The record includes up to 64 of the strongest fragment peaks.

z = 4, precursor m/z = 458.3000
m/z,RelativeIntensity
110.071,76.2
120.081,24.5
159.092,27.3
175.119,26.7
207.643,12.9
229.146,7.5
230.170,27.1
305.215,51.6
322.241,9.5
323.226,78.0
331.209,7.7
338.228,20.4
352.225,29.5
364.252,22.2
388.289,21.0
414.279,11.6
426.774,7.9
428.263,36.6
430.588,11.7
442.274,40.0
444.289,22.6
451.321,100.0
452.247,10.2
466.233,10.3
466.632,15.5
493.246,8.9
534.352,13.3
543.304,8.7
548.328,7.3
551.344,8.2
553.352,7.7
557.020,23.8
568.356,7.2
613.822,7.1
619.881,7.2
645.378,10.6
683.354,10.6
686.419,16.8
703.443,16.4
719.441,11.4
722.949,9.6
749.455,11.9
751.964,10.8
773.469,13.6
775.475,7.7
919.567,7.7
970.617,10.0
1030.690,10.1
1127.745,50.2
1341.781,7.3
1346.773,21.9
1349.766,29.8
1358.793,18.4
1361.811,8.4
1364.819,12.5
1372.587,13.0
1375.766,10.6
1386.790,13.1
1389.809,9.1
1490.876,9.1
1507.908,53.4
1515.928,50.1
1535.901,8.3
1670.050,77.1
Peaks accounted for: 120.081 is Imm-F; 305.215 is intact tag; 352.225 is b3++; 451.321 is y1+; 686.419 is b3-NH3+; 703.443 is b3+; 1030.690 is y3+; 1127.745 is y4+
Candidates:
1. (tmtpro)-RLEPFK(tmtpro)K(tmtpro): 85%
2. anything else: 15%
Elemental formula: C67[13C]21H147N15[15N]6O19
Calculated mass: 1829.1709 Da
Precursor error: +0.0 ppm
Bond coverage: 3 of 6
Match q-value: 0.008
Protein match: Xanthine dehydrogenase/oxidase (Xdh, Q00519)
Organism: Mus musculus
Measured neutral mass: 1829.171 Da

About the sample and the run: Species of origin: Mus musculus. The proteins underwent trypsin digestion. Mass spectrometer used: Orbitrap Fusion Lumos.